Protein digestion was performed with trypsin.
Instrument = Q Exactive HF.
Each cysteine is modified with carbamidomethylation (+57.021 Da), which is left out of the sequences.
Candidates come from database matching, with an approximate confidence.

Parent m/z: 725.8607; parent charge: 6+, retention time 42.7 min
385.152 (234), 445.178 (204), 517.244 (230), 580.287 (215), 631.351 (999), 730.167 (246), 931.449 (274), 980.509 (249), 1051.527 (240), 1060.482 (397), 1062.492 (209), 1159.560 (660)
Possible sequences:
1) VIYPAGQKQEQLAVTNNDENSTYLIQSWVENADGVKDGR | 0.60
Neutral mass: 4349.121 Da
Annotated peaks: {"631.351": "y6", "931.449": "y9", "1060.482": "y10", "1159.560": "y11", "580.287": "y11^2"}